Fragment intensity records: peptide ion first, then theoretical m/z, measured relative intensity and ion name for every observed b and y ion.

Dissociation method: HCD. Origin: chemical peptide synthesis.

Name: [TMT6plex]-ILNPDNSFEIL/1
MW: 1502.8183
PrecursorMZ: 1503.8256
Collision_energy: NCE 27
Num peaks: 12
343.254 29 b1
456.338 39 b2
570.381 100 b3
667.434 4 b4
782.461 57 b5
896.504 19 b6
934.452 19 y8
983.536 19 b7
1048.495 3 y9
1130.604 15 b8
1259.647 25 b9
1372.731 16 b10

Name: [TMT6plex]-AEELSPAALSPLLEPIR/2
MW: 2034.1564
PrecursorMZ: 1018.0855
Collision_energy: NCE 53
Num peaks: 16
175.119 63 y1
288.203 5 y2
301.207 79 b1
385.256 42 y3
430.250 100 b2
514.298 3 y4
559.292 89 b3
627.382 2 y5
672.377 29 b4
759.409 29 b5
837.519 2 y7
856.461 2 b6
924.551 1 y8
927.498 8 b7
998.536 4 b8
1111.620 1 b9

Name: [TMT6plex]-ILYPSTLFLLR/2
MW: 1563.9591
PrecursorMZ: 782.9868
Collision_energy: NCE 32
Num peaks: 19
175.119 34 y1
288.203 4 y2
343.254 98 b1
456.338 78 b2
473.790 2 y8^2+
548.355 3 y4
619.402 70 b3
661.440 2 y5
762.487 5 y6
803.486 3 b5
849.519 4 y7
904.534 14 b6
946.572 100 y8
1017.618 20 b7
1109.635 57 y9
1164.687 18 b8
1222.719 92 y10
1277.771 11 b9
1390.855 11 b10

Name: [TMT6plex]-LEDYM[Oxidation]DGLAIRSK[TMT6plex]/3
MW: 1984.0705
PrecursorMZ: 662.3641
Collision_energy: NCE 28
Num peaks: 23
310.208 2 y3^2+
343.254 14 b1
366.750 3 y4^2+
376.276 13 y1
402.269 2 y5^2+
458.811 2 y6^2+
463.308 18 y2
472.297 12 b2
487.321 100 y7^2+
544.835 4 y8^2+
587.324 35 b3
618.353 2 y9^2+
619.409 1 y3
699.884 5 y10^2+
750.387 11 b4
803.530 2 y5
821.919 3 y12^2+
973.636 4 y7
1012.449 8 b6
1069.471 4 b7
1088.662 2 y8
1182.555 2 b8
1609.809 3 b12

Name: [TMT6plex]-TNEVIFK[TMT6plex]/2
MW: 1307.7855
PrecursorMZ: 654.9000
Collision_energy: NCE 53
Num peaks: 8
331.218 56 b1
376.276 36 y1
445.261 62 b2
523.344 17 y2
574.303 100 b3
636.428 5 y3
673.372 15 b4
786.456 2 b5